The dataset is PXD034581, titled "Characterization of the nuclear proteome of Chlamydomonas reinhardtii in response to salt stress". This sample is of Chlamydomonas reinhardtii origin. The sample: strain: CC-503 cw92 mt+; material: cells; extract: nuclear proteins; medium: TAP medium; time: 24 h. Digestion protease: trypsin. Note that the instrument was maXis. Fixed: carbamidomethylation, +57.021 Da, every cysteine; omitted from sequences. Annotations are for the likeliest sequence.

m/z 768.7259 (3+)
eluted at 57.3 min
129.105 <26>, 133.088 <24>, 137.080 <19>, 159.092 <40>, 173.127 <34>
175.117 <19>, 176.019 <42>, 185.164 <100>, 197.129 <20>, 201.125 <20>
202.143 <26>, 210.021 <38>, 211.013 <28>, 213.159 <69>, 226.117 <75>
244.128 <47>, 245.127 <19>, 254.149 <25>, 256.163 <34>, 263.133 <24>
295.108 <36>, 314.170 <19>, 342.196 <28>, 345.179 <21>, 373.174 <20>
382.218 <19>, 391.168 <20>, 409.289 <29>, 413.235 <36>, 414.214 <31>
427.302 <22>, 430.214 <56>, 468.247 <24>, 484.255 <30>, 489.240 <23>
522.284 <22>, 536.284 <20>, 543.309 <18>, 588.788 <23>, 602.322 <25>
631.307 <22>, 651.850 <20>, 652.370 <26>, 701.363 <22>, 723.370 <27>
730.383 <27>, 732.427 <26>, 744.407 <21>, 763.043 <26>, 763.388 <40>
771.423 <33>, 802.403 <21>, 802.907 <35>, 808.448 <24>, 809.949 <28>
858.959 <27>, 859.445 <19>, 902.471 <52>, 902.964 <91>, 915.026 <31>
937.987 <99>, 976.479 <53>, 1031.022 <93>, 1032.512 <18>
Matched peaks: 175.117 = y1, 976.479 = y9, 602.322 = y11^2, 723.370 = y13^2, 802.403 = y15^2, 858.959 = y16^2, 902.471 = y17^2, 937.987 = y18^2, 1031.022 = y19^2, 730.383 = y20^3, 244.128 = b2, 430.214 = b3, 701.363 = b6, 859.445 = b8, 226.117 = b2-H2O, 763.043 = p-NH3^3, 314.170 = ALE internal, 159.092 = imm(W), 802.907 = y15^2 iso1
Candidates:
* DKWASISALERAPYEAQAAAR - highly likely
Elemental formula: C101H158N30O32 | Precursor mass error: -4.3 ppm | From protein: HMG box domain-containing protein (CHLRE_16g672300v5, A8J3F0) | Protein positions: 98-118 | Observed mass: 2303.156 Da | Order not shown by the fragments: S7-A8, L9-E10, R11-A12, P13-A20